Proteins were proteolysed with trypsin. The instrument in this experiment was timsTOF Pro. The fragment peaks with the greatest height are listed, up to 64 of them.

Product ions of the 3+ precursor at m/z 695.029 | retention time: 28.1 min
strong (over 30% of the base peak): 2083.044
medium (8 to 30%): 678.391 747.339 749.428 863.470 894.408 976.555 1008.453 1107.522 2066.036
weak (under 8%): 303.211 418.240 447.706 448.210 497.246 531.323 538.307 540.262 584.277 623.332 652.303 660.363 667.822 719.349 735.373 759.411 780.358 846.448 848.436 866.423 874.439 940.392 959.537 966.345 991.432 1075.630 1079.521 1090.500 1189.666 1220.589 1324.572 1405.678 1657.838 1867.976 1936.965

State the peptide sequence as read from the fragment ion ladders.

With m/z 695.029 and charge 3+, the precursor has a neutral mass of 2082.065 Da.

y series, reading in from the C-terminus, initial value water plus a proton (19.018):
y2 303.211: +284.193 = a gap that could be K + R
y3 418.240: +115.029 = D
y4 531.323: +113.083 = L/I
y5 678.391: +147.068 = F
y6 749.428: +71.037 = A
y7 863.470: +114.042 = N
y8 976.555: +113.085 = L/I
y9 1075.630: +99.075 = V
y10 1189.666: +114.036 = N
Gap from the last y ion to MH+: 893.41 = a gap (residues unknown)

Start at 1.007 (a proton) and follow the b series from the N-terminus:
b 497.246: +496.239 = a gap (residues unknown)
b 584.277: +87.031 = S
b 747.339: +163.062 = Y
b 894.408: +147.069 = F
b 1008.453: +114.045 = N
b 1107.522: +99.069 = V
b 1220.589: +113.067 = L/I
b 1405.678: +185.089 = a gap that could be A + N, or G + Q
b 1936.965: +531.287 = a gap (residues unknown)
Taking water and the last b ion from MH+ leaves 128.10 = K

Across the two ladders, b 1936.965 to the complement of y 303.211: 156.10 = R

That gives <496.239>SYFNVLNAFLDRK; these steps do not settle the rest. L stands for leucine or isoleucine, which have the same mass.

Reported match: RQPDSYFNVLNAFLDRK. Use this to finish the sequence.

RQPD weighs 496.239, for the gap of 496.239.
Peptide mass: 2082.065 Da (calculated).

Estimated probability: 0.99
Fragment annotation: 303.211 = y_2 | 418.240 = y_3 | 531.323 = y_4 | 678.391 = y_5 | 749.428 = y_6 | 863.470 = y_7 | 976.555 = y_8 | 1075.630 = y_9 | 538.307 = y_9^2 | 1189.666 = y_10 | 497.246 = b_4 | 584.277 = b_5 | 747.339 = b_6 | 894.408 = b_7 | 447.706 = b_7^2 | 1008.453 = b_8 | 1107.522 = b_9 | 1220.589 = b_10 | 667.822 = b_11^2 | 1405.678 = b_12 | 1936.965 = b_16 | 846.448 = y_7-NH3 | 959.537 = y_8-NH3 | 660.363 = y_11-NH3^2 | 991.432 = b_8-NH3 | 1090.500 = b_9-NH3 | 719.349 = a_6 | 1079.521 = a_9 | 448.210 = b_7^2 iso1